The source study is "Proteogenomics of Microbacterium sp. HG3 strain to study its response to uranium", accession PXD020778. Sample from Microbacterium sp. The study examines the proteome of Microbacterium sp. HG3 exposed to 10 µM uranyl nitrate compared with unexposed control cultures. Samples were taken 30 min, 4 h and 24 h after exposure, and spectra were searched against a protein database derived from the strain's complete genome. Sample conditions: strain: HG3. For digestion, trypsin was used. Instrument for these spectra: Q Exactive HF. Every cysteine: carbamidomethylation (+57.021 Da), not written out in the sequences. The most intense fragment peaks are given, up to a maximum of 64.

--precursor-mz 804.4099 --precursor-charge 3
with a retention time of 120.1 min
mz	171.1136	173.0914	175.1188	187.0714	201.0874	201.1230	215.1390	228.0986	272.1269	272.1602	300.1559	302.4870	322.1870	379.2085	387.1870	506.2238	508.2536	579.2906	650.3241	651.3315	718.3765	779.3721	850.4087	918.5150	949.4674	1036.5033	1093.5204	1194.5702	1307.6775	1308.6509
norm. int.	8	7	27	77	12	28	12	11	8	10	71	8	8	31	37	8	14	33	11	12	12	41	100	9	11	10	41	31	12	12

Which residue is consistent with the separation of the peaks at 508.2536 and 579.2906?
Gap 71.0370: alanine (A), residue mass 71.0371.

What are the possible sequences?
#1 DALSPTSGYLVLTGSVAEAAEGFR	0.99

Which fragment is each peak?
  171.1136 int(VA)
  173.0914 int(AE-CO)
  175.1188 y1
  187.0714 b2
  201.0874 int(AE)
  201.1230 int(LS)
  215.1390 int(LT)
  272.1602 a3
  300.1559 b3
  322.1870 y2
  379.2085 y3
  387.1870 b4
  506.2238 int(PTSGY)
  508.2536 y4
  579.2906 y5
  650.3241 y6
  779.3721 y7
  850.4087 y8
  949.4674 y9
  1036.5033 y10
  1093.5204 y11
  1194.5702 y12
  1307.6775 y13

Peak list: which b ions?
b2, b3 and b4.

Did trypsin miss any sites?
Zero.

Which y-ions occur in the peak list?
y1, y2, y3, y4, y5, y6, y7, y8, y9, y10, y11, y12 and y13.